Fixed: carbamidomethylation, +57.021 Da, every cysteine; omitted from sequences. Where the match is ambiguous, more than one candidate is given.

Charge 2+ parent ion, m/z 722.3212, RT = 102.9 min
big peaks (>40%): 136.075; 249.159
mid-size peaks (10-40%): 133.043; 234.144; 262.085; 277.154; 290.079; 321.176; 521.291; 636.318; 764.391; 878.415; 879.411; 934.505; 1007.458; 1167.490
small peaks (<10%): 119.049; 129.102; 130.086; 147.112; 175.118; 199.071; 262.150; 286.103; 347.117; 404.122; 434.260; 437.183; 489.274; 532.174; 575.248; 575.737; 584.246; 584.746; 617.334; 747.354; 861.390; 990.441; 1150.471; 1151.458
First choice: YICENQDSISSK, probability 0.99
Modifications: only the fixed ones; Monoisotopic mass: 1442.6348 Da; Precursor error: -4.8 ppm; Backbone bonds with an ion: 9 of 11; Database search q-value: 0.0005; Protein: Albumin (ALB, P02768); Location: 287-298; Organism: Homo sapiens
Explained peaks:
y1-H2O: 129.10
y1-NH3: 130.09
imm. C(cam): 133.04
imm. Y: 136.08
y1: 147.11
y2: 234.14
a2: 249.16
internal CE-CO: 262.09
b2: 277.15
internal CE: 290.08
y3: 321.18
internal CEN: 404.12
y4: 434.26
b3: 437.18
y5: 521.29
y10-H2O^2: 575.25
y10-NH3^2: 575.74
y10^2: 584.25
y10^2 isotope: 584.75
y6: 636.32
y7-NH3: 747.35
y8-NH3: 861.39
y8: 878.42
y8 isotope: 879.41
y9-NH3: 990.44
y9: 1007.46
y10-NH3: 1150.47
y10: 1167.49

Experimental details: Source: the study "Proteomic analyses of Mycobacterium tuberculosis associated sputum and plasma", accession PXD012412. Species listed for the study: Mycobacterium tuberculosis and Homo sapiens. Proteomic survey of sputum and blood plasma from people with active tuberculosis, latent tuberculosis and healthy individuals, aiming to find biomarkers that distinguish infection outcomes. Experimental condition: extract: FASP tryptic digest. The protease here was trypsin. Spectra were recorded on Q Exactive using HCD fragmentation.